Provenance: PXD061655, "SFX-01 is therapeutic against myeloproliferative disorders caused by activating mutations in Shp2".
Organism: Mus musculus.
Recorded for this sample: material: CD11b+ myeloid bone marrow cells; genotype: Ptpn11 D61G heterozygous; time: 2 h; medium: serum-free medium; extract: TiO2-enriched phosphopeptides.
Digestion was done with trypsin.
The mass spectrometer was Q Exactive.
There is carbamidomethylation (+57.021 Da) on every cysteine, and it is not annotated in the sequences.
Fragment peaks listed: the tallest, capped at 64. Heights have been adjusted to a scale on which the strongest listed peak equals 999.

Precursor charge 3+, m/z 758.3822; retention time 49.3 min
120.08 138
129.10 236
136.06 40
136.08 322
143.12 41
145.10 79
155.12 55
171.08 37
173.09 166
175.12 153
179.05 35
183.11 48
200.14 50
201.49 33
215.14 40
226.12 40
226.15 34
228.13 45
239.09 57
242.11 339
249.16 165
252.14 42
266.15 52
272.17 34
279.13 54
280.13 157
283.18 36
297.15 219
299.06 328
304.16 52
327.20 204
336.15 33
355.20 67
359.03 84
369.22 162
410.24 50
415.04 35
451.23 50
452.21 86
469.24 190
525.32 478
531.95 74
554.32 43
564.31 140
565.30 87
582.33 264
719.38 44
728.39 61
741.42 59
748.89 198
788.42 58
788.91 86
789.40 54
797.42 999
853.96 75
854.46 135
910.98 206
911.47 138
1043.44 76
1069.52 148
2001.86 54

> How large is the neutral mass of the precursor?
The value is 2272.125 Da, the product of (m/z − 1.00728) and 3.

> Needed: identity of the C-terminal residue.
It is arginine (R).

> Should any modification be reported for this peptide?
Affirmative: phosphorylation on S3.

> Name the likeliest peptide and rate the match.
1. TAS(ph)LNLPPQSTVSSLGDRPPR [98%]

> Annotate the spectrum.
- y1, 175.12
- y2, 272.17
- y3, 369.22
- y4, 525.32
- y14^2+, 748.89
- y15^2+, 797.42
- y16^2+, 853.96
- y17^2+, 910.98
- b2, 173.09
- y15-18^2+, 788.42
- b3-98, 242.11
- b4-98, 355.20
- b5-98, 469.24
- b6-98, 582.33
- a2, 145.10
- int. LN-28, 200.14
- int. PQ, 226.12
- int. LN, 228.13
- y15-18^2+ iso1, 788.91
- y16^2+ iso1, 854.46

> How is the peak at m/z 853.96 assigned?
The signal at m/z 853.96 corresponds to y16^2+, namely the last 16 residues (LPPQSTVSSLGDRPPR), charge 2+.

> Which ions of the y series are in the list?
y1, y2, y3, y4, y14, y15, y16 and y17.